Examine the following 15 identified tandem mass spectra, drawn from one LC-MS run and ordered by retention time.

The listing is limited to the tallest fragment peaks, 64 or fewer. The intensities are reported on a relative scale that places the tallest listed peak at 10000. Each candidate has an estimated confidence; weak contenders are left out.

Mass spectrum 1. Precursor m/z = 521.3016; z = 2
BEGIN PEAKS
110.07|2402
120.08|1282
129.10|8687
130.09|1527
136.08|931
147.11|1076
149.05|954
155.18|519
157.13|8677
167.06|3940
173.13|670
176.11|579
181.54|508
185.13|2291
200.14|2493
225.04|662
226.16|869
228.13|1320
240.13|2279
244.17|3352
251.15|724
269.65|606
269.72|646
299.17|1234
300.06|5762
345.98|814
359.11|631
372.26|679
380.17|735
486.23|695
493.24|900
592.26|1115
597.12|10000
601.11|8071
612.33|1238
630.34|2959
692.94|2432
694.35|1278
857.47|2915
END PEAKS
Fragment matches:
  147.11 y1
  244.17 y2
  372.26 y3
  251.15 y4²⁺
  630.34 y5
  857.47 y7
  185.13 b2
  299.17 b3
  129.10 y1-H2O
  130.09 y1-NH3
  226.16 y2-H2O
  612.33 y5-H2O
  157.13 a2
Likeliest peptide: ALNIEEKPK [confident, 99%]
Elemental formula: C46H80N12O15
Explained intensity: 41%
Bonds covered: 7 of 8
Precursor neutral mass: 1040.589 Da

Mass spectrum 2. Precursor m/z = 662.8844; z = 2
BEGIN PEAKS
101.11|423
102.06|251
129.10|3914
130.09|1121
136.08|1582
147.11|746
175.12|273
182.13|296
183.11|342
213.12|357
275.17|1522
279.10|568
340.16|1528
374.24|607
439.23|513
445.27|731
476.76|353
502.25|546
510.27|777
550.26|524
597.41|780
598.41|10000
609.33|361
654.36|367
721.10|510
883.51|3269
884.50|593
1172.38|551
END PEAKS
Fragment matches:
  147.11 y1
  275.17 y3
  374.24 y4
  445.27 y5
  883.51 y9
  129.10 y1-H2O
  130.09 y1-NH3
  182.13 b2-H2O
  183.11 b2-NH3
  101.11 a1
  654.36 precursor-NH3²⁺
  340.16 int PNQ
  439.23 int PNQV
  510.27 int PNQVA
  102.06 immonium E
Likeliest peptide: KALEPNQVAVGAK [probable, 90%]
Elemental formula: C58H101N17O18
Explained intensity: 49%
Bonds covered: 5 of 12
Precursor neutral mass: 1323.754 Da

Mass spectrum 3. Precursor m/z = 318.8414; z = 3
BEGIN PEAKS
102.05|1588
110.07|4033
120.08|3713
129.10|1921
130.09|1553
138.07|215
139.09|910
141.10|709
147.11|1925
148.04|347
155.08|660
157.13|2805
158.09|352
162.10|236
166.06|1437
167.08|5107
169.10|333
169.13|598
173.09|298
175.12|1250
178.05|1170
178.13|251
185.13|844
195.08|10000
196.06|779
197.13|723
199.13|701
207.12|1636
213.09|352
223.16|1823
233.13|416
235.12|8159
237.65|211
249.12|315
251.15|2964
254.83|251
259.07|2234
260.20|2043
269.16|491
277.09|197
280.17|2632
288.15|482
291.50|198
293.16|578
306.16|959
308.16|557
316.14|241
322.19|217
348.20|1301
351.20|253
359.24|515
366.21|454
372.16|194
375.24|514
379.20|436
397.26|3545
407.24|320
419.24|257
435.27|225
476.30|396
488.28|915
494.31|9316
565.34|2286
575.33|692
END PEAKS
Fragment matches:
  147.11 y1
  260.20 y2
  397.26 y3
  199.13 y3²⁺
  494.31 y4
  565.34 y5
  277.09 b2
  129.10 y1-H2O
  130.09 y1-NH3
  476.30 y4-H2O
  213.09 b2-CH4SO
  259.07 b2-H2O
  372.16 b3-H2O
  102.05 a1
  306.16 int APH
  348.20 int PHL
  419.24 int LAPH
  110.07 immonium H
Likeliest peptide: EM(ox)LAPHLK [confident, 99%]
Elemental formula: C42H71N11O12S
Explained intensity: 37%
Bonds covered: 6 of 7
Precursor neutral mass: 953.502 Da

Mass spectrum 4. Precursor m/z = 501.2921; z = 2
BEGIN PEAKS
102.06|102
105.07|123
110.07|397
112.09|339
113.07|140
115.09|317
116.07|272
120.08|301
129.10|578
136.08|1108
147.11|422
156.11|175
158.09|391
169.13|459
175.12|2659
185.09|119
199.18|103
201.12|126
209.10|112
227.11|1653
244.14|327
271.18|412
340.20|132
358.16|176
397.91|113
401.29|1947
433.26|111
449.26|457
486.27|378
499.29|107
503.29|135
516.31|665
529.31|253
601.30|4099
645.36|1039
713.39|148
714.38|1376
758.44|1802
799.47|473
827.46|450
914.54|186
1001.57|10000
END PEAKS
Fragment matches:
  175.12 y1
  401.29 y3
  516.31 y4
  645.36 y5
  758.44 y6
  914.54 y7
  244.14 b2
  486.27 b4
  601.30 b5
  714.38 b6
  827.46 b7
  158.09 y1-NH3
  271.18 y2-NH3
  499.29 y4-NH3
  449.26 y7-NH3²⁺
  227.11 b2-NH3
  340.20 b3-NH3
  799.47 a7
  1001.57 precursor
  358.16 int IED
  102.06 immonium E
  112.09 immonium R-NH3
Likeliest peptide: SRIEDIIR [confident, 99%]
Elemental formula: C42H76N14O14
Explained intensity: 84%
Bonds covered: 7 of 7
Precursor neutral mass: 1000.570 Da

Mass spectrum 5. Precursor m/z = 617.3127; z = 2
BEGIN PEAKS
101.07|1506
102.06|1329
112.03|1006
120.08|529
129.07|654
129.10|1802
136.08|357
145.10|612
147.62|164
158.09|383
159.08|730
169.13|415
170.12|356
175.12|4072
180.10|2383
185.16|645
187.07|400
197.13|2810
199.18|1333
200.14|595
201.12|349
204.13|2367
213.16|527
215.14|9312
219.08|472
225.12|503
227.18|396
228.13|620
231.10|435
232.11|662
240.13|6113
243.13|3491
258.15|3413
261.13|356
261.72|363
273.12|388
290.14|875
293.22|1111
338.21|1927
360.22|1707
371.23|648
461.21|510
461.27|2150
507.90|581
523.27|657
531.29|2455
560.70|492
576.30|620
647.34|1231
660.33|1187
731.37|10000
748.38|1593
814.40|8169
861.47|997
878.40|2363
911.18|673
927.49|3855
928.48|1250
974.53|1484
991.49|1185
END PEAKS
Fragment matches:
  175.12 y1
  290.14 y2
  531.29 y4
  660.33 y5
  731.37 y6
  878.40 y7
  991.49 y8
  243.13 b2
  158.09 y1-NH3
  273.12 y2-NH3
  814.40 y7-CH4SO
  927.49 y8-CH4SO
  225.12 b2-H2O
  338.21 b3-H2O
  102.06 a1
  215.14 a2
  461.21 int IM(ox)AE
  101.07 immonium Q
Likeliest peptide: EIIM(ox)AEQLDR [confident, 99%]
Elemental formula: C51H88N14O19S
Explained intensity: 54%
Bonds covered: 7 of 9
Precursor neutral mass: 1232.611 Da

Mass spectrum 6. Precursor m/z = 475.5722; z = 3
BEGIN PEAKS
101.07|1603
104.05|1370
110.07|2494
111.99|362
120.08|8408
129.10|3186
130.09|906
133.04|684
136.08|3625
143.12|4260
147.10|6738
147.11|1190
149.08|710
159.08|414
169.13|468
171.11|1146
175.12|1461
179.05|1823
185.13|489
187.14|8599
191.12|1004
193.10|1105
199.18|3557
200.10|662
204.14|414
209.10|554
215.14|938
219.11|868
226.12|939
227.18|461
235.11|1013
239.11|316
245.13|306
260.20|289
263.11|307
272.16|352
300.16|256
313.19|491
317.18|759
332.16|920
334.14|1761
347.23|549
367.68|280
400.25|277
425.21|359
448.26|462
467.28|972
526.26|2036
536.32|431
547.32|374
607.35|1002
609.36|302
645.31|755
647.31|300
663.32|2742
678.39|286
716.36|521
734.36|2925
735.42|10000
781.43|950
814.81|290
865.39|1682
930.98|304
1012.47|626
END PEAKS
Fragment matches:
  175.12 y1
  425.21 y3
  526.26 y4
  663.32 y5
  332.16 y5²⁺
  734.36 y6
  367.68 y6²⁺
  865.39 y7
  1012.47 y8
  227.18 b2
  245.13 y2-NH3
  645.31 y5-H2O
  716.36 y6-H2O
  647.31 y11-H2O²⁺
  199.18 a2
  300.16 int IAD
  334.14 int ADF
  104.05 immonium M
  110.07 immonium H
  120.08 immonium F
  136.08 immonium Y
Likeliest peptide: IIADFMAHTYSR [confident, 99%]
Elemental formula: C64H97N17O18S
Explained intensity: 39%
Bonds covered: 8 of 11
Precursor neutral mass: 1423.695 Da

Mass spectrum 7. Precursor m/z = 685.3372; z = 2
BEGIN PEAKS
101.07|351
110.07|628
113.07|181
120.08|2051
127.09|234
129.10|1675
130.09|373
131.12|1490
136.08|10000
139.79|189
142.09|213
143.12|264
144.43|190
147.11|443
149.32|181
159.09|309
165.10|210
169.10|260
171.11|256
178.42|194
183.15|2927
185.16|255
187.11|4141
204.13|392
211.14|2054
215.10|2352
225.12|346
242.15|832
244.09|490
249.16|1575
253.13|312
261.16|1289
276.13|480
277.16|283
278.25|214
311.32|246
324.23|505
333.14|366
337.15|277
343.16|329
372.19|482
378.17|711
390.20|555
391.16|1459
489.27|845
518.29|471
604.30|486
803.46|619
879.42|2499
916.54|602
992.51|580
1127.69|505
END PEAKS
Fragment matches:
  147.11 y1
  261.16 y2
  390.20 y3
  489.27 y4
  604.30 y5
  879.42 y7
  992.51 y8
  215.10 b2
  378.17 b3
  129.10 y1-H2O
  130.09 y1-NH3
  372.19 y3-H2O
  187.11 a2
  244.09 int QD
  249.16 int YI-CO
  276.13 int FQ
  277.16 int YI
  343.16 int QDV
  391.16 int FQD
  101.07 immonium Q
  120.08 immonium F
  136.08 immonium Y
Likeliest peptide: DVYIFQDVENK [confident, 99%]
Elemental formula: C62H92N14O21
Explained intensity: 68%
Bonds covered: 8 of 10
Precursor neutral mass: 1368.660 Da

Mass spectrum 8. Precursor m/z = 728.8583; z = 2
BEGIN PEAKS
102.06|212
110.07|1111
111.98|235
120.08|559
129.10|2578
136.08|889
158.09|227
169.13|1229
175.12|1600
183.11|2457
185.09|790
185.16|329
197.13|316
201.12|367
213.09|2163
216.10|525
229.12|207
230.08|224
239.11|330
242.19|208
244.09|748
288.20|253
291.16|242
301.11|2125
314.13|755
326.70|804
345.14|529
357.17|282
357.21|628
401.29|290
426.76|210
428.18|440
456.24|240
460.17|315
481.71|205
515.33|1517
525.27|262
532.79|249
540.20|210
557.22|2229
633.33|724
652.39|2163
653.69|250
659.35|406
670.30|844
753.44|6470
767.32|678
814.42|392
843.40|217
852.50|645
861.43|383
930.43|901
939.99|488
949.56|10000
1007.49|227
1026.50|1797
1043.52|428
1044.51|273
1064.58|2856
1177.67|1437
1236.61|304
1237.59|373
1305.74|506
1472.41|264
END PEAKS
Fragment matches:
  291.16 y3
  525.27 y5
  843.40 y8
  930.43 y9
  1043.52 y10
  301.11 b3
  129.10 y1-H2O
  158.09 a2
  120.08 immonium F
Likeliest peptide: ANDLLSNGFSFSGK [probable, 90%]
Elemental formula: C64H97N17O22
Explained intensity: 12%
Bonds covered: 6 of 13
Precursor neutral mass: 1455.702 Da

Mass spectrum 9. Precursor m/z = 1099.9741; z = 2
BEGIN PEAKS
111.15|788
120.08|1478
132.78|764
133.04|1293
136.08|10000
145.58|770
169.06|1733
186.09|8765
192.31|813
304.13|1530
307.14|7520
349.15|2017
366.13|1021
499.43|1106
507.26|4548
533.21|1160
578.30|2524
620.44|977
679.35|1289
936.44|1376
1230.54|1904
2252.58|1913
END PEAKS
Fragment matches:
  307.14 y2
  507.26 y4
  578.30 y5
  679.35 y6
  936.44 y9
  1230.54 y11
  186.09 b2
  349.15 b3
  169.06 b2-NH3
  533.21 b5-H2O
  366.13 int YSD
  120.08 immonium F
  133.04 immonium C(cam)
  136.08 immonium Y
Likeliest peptide: ANYSDFDGVMYDAATASIC(cam)K [probable, 90%]
Elemental formula: C94H139N23O34S2
Explained intensity: 84%
Bonds covered: 8 of 19
Precursor neutral mass: 2197.934 Da

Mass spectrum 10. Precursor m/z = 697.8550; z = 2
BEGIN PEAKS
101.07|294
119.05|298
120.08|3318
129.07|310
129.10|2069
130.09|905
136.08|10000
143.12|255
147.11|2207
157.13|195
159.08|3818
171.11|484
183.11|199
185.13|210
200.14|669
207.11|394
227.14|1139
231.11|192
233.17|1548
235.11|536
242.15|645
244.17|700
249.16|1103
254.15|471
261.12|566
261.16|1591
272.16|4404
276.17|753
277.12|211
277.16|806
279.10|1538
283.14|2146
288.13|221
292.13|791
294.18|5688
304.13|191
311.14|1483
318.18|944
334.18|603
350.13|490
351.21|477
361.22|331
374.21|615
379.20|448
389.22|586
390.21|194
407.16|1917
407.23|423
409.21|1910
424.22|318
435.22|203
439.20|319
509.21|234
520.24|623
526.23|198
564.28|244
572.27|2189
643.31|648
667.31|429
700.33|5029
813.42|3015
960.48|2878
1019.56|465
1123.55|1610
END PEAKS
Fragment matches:
  147.11 y1
  294.18 y2
  409.21 y3
  572.27 y4
  643.31 y5
  700.33 y6
  813.42 y7
  960.48 y8
  1123.55 y9
  159.08 b2
  272.16 b3
  435.22 b4
  129.10 y1-H2O
  130.09 y1-NH3
  276.17 y2-H2O
  277.16 y2-NH3
  254.15 b3-H2O
  564.28 b5-H2O
  244.17 a3
  407.23 a4
  101.07 int GA-CO
  129.07 int GA
  143.12 int GL-CO
  171.11 int GL
  207.11 int AY-CO
  233.17 int FI-CO
  235.11 int AY
  242.15 int IGA
  261.16 int FI
  279.10 int YD
  283.14 int YF-CO
  292.13 int GAY
  311.14 int YF
  318.18 int FIG
  334.18 int GLY
  350.13 int AYD
  389.22 int FIGA
  407.16 int GAYD
  424.22 int LYF
  120.08 immonium F
  136.08 immonium Y
Likeliest peptide: TGLYFIGAYDFK [confident, 99%]
Elemental formula: C69H95N13O18
Explained intensity: 88%
Bonds covered: 10 of 11
Precursor neutral mass: 1393.695 Da

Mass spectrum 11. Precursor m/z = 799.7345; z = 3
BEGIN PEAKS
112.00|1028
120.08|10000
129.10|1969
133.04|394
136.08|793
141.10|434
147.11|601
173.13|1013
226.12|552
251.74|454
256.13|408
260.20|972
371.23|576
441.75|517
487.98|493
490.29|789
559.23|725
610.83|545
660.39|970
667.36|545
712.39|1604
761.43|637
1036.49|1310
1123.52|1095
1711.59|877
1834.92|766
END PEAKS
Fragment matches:
  147.11 y1
  260.20 y2
  490.29 y4
  660.39 y6
  761.43 y7
  1036.49 y9
  1123.52 y10
  712.39 b7
  129.10 y1-H2O
  371.23 y3-H2O
  256.13 int PAS
  120.08 immonium F
  133.04 immonium C(cam)
Likeliest peptide: LPASLTEIGSSAFSDC(cam)TGLTELK [probable, 90%]
Elemental formula: C103H169N25O38S
Explained intensity: 71%
Bonds covered: 8 of 22
Precursor neutral mass: 2396.182 Da

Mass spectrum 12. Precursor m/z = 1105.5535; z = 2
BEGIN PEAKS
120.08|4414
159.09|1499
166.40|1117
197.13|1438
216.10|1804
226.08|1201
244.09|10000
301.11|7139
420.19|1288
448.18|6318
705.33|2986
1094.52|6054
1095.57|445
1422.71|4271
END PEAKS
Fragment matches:
  1422.71 y12
  244.09 b2
  301.11 b3
  448.18 b4
  226.08 b2-H2O
  216.10 a2
  420.19 a4
  120.08 immonium F
Likeliest peptide: NEGFVQISQIFIETAEQEK [probable, 90%]
Elemental formula: C98H152N24O34
Explained intensity: 73%
Bonds covered: 4 of 18
Precursor neutral mass: 2209.092 Da

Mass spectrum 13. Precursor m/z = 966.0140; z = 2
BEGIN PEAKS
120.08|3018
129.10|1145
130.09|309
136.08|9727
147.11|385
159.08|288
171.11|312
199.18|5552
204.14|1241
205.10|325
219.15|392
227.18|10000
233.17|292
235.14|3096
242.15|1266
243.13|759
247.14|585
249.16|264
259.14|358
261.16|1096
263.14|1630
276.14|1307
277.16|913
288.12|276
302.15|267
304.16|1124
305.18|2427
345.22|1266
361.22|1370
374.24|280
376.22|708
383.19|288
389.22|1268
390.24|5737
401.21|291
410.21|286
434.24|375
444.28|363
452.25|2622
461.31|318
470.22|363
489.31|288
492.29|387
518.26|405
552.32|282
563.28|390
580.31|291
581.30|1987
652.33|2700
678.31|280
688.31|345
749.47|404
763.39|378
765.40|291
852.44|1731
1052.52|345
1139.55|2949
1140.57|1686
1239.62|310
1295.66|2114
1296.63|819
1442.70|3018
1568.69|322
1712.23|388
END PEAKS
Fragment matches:
  147.11 y1
  204.14 y2
  305.18 y3
  452.25 y4
  581.30 y5
  652.33 y6
  765.40 y7
  852.44 y8
  1052.52 y10
  1139.55 y11
  1295.66 y13
  1442.70 y14
  227.18 b2
  390.24 b3
  489.31 b4
  129.10 y1-H2O
  130.09 y1-NH3
  434.24 y4-H2O
  563.28 y5-H2O
  518.26 y10-NH3²⁺
  199.18 a2
  461.31 a4
  159.08 int SA
  205.10 int FG
  219.15 int VF-CO
  235.14 int YV-CO
  247.14 int VF
  249.16 int LY-CO
  263.14 int YV
  277.16 int LY
  288.12 int SAE
  304.16 int VFG
  376.22 int LYV
  401.21 int AESL
  410.21 int YVF
  120.08 immonium F
  136.08 immonium Y
Likeliest peptide: LLYVFGVSAESLAEFTGK [confident, 99%]
Elemental formula: C91H139N19O27
Explained intensity: 81%
Bonds covered: 14 of 17
Precursor neutral mass: 1930.013 Da

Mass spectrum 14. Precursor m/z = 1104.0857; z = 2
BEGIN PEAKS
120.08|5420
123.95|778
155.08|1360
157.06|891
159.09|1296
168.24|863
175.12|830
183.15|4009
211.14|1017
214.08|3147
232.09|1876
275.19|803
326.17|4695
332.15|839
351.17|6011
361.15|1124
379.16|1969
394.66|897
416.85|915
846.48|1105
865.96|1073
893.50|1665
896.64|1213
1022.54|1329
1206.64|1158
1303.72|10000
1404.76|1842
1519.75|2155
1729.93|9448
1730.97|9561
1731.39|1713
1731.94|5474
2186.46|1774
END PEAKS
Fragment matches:
  175.12 y1
  893.50 y7
  1022.54 y8
  1303.72 y11
  1404.76 y12
  1729.93 y15
  232.09 b3
  379.16 b4
  157.06 b2-H2O
  214.08 b3-H2O
  361.15 b4-H2O
  351.17 a4
  183.15 int PI-CO
  211.14 int PI
  326.17 int PID
  120.08 immonium F
Likeliest peptide: SSGFVPIDTPALEYSEILLR [probable, 90%]
Elemental formula: C101H159N23O32
Explained intensity: 63%
Bonds covered: 8 of 19
Precursor neutral mass: 2206.157 Da

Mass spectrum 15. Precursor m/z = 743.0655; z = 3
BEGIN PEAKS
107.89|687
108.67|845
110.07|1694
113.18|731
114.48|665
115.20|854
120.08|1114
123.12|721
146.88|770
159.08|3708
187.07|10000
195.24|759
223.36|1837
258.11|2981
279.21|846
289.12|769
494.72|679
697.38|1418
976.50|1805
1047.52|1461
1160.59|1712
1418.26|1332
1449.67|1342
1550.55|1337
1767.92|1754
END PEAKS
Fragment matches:
  976.50 y9
  1047.52 y10
  1160.59 y11
  187.07 b2
  258.11 b3
  697.38 y13-NH3²⁺
  159.08 a2
  110.07 immonium H
  120.08 immonium F
Likeliest peptide: DAALFLWHLIAGNDTELLSK [probable, 90%]
Elemental formula: C103H159N25O30
Explained intensity: 62%
Bonds covered: 5 of 19
Precursor neutral mass: 2226.175 Da

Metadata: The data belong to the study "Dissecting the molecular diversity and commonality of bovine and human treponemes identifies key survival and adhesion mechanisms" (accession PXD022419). The sample: organism: Treponema pedis; material: cell pellet. Cleavage enzyme: trypsin. Data were collected on Q Exactive.